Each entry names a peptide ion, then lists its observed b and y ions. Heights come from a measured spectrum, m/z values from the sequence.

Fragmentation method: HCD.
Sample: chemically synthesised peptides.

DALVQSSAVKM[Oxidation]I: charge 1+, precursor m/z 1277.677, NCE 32
> 187.071 | 13 <b2>
> 279.137 | 31 <y2>
> 300.155 | 100 <b3>
> 399.224 | 68 <b4>
> 407.232 | 78 <y3>
> 506.301 | 30 <y4>
> 527.282 | 28 <b5>
> 577.338 | 20 <y5>
> 614.314 | 28 <b6>
> 664.370 | 16 <y6>
> 701.346 | 12 <b7>
> 751.402 | 21 <y7>
> 772.384 | 43 <b8>
> 871.452 | 39 <b9>
> 879.460 | 11 <y8>
> 978.529 | 4 <y9>
> 999.547 | 5 <b10>
> 1146.582 | 16 <b11>
> 1162.650 | 4 <y11>

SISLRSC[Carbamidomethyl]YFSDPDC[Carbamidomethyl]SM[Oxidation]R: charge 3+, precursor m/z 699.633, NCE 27
> 175.119 | 5 <y1>
> 201.123 | 24 <b2>
> 288.155 | 5 <b3>
> 391.152 | 85 <y6^2>
> 402.705 | 1 <b7^2>
> 409.186 | 5 <y3>
> 448.665 | 11 <y7^2>
> 484.237 | 5 <b8^2>
> 492.181 | 1 <y8^2>
> 557.341 | 7 <b5>
> 557.771 | 4 <b9^2>
> 565.716 | 2 <y9^2>
> 569.217 | 18 <y4>
> 601.287 | 2 <b10^2>
> 644.373 | 2 <b6>
> 658.801 | 2 <b11^2>
> 684.244 | 15 <y5>
> 781.297 | 100 <y6>
> 804.403 | 16 <b7>
> 848.829 | 2 <y13^2>
> 896.324 | 17 <y7>
> 905.371 | 3 <y14^2>
> 948.887 | 55 <y15^2>
> 967.467 | 39 <b8>
> 983.356 | 31 <y8>
> 1114.535 | 11 <b9>
> 1130.424 | 6 <y9>
> 1201.567 | 7 <b10>
> 1316.594 | 29 <b11>

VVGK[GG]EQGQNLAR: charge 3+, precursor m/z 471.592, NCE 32
> 175.119 | 24 <y1>
> 199.144 | 32 <b2>
> 246.156 | 35 <y2>
> 301.174 | 2 <y5^2>
> 359.240 | 16 <y3>
> 458.236 | 2 <y8^2>
> 473.283 | 41 <y4>
> 579.305 | 17 <y9^2>
> 584.309 | 4 <b10^2>
> 601.342 | 15 <y5>
> 607.815 | 20 <y10^2>
> 657.350 | 8 <y11^2>
> 658.363 | 77 <y6>
> 786.422 | 60 <y7>
> 915.464 | 100 <y8>

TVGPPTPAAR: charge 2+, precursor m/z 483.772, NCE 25
> 175.119 | 1 <y1>
> 201.123 | 33 <b2>
> 258.145 | 9 <b3>
> 306.677 | 4 <y6^2>
> 355.198 | 60 <b4>
> 383.714 | 54 <y8^2>
> 414.246 | 10 <y4>
> 433.248 | 3 <y9^2>
> 515.294 | 5 <y5>
> 553.298 | 1 <b6>
> 612.346 | 57 <y6>
> 709.399 | 12 <y7>
> 766.421 | 100 <y8>

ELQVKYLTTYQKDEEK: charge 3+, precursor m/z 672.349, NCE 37
> 147.113 | 64 <y1>
> 203.103 | 7 <y3^2>
> 243.134 | 31 <b2>
> 276.155 | 52 <y2>
> 324.664 | 3 <y5^2>
> 371.193 | 76 <b3>
> 388.693 | 3 <y6^2>
> 405.198 | 29 <y3>
> 470.225 | 10 <y7^2>
> 470.261 | 10 <b4>
> 488.279 | 22 <b8^2>
> 520.225 | 88 <y4>
> 571.272 | 16 <y9^2>
> 598.356 | 5 <b5>
> 627.814 | 7 <y10^2>
> 648.320 | 100 <y5>
> 709.346 | 14 <y11^2>
> 761.419 | 22 <b6>
> 773.393 | 21 <y12^2>
> 776.378 | 47 <y6>
> 805.925 | 3 <b13^2>
> 822.928 | 9 <y13^2>
> 870.446 | 3 <b14^2>
> 874.503 | 10 <b7>
> 886.957 | 2 <y14^2>
> 939.442 | 62 <y7>
> 975.551 | 2 <b8>
> 1040.490 | 43 <y8>
> 1076.599 | 3 <b9>
> 1141.537 | 50 <y9>
> 1254.621 | 24 <y10>
> 1417.685 | 19 <y11>
> 1545.780 | 5 <y12>

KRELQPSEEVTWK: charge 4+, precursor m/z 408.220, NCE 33
> 147.113 | 68 <y1>
> 217.624 | 11 <y3^2>
> 264.169 | 5 <b4^2>
> 267.158 | 3 <y4^2>
> 280.496 | 1 <b7^3>
> 285.203 | 2 <b2>
> 328.198 | 14 <b5^2>
> 333.192 | 58 <y2>
> 366.524 | 1 <b9^3>
> 376.724 | 21 <b6^2>
> 414.246 | 3 <b3>
> 420.240 | 36 <b7^2>
> 434.240 | 100 <y3>
> 484.762 | 47 <b8^2>
> 488.243 | 2 <y8^2>
> 533.308 | 23 <y4>
> 549.283 | 33 <b9^2>
> 655.389 | 45 <b5>
> 662.351 | 6 <y5>
> 839.473 | 2 <b7>
> 968.516 | 4 <b8>

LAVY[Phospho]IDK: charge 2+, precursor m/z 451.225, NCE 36
> 147.113 | 34 <y1>
> 185.128 | 54 <b2>
> 262.140 | 79 <y2>
> 284.197 | 3 <b3>
> 359.165 | 4 <y5^2>
> 375.224 | 60 <y3>
> 527.227 | 15 <b4>
> 618.253 | 100 <y4>
> 717.322 | 71 <y5>
> 788.359 | 70 <y6>

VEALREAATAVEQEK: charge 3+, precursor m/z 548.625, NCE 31
> 147.113 | 16 <y1>
> 229.118 | 31 <b2>
> 276.155 | 7 <y2>
> 300.155 | 6 <b3>
> 349.695 | 3 <b6^2>
> 385.214 | 4 <b7^2>
> 404.214 | 9 <y3>
> 471.256 | 3 <b9^2>
> 533.257 | 23 <y4>
> 616.318 | 5 <y11^2>
> 632.325 | 28 <y5>
> 672.859 | 14 <y12^2>
> 703.362 | 19 <y6>
> 708.378 | 100 <y13^2>
> 769.420 | 4 <b7>
> 772.899 | 66 <y14^2>
> 804.410 | 10 <y7>
> 840.457 | 19 <b8>
> 875.447 | 3 <y8>
> 941.505 | 4 <b9>
> 1012.542 | 13 <b10>

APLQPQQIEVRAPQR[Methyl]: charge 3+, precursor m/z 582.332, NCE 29
> 169.097 | 8 <b2>
> 282.181 | 4 <b3>
> 370.730 | 5 <y6^2>
> 410.240 | 8 <b4>
> 435.251 | 1 <y7^2>
> 555.823 | 2 <y9^2>
> 619.852 | 2 <y10^2>
> 668.378 | 100 <y11^2>
> 732.408 | 20 <y12^2>
> 788.950 | 21 <y13^2>
> 837.476 | 3 <y14^2>

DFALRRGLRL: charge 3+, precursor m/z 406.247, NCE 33
> 132.102 | 20 <y1>
> 263.103 | 80 <b2>
> 307.708 | 40 <y5^2>
> 334.140 | 20 <b3>
> 380.217 | 20 <b6^2>
> 385.759 | 20 <y6^2>
> 442.301 | 20 <y7^2>
> 458.309 | 60 <y4>
> 477.820 | 100 <y8^2>

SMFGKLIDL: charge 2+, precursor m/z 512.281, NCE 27
> 132.102 | 15 <y1>
> 219.080 | 33 <b2>
> 247.129 | 19 <y2>
> 366.148 | 3 <b3>
> 403.245 | 12 <y7^2>
> 468.765 | 3 <y8^2>
> 551.265 | 2 <b5>
> 601.392 | 3 <y5>
> 658.413 | 27 <y6>
> 664.349 | 7 <b6>
> 777.433 | 15 <b7>
> 805.482 | 100 <y7>
> 892.460 | 14 <b8>

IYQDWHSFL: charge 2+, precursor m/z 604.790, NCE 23
> 132.102 | 13 <y1>
> 277.155 | 54 <b2>
> 279.170 | 5 <y2>
> 405.213 | 14 <b3>
> 466.717 | 19 <y7^2>
> 503.261 | 6 <y4>
> 520.240 | 9 <b4>
> 539.243 | 11 <b8^2>
> 548.248 | 32 <y8^2>
> 689.341 | 13 <y5>
> 804.367 | 31 <y6>
> 930.410 | 4 <b7>
> 932.426 | 100 <y7>
> 1077.479 | 14 <b8>
> 1095.489 | 40 <y8>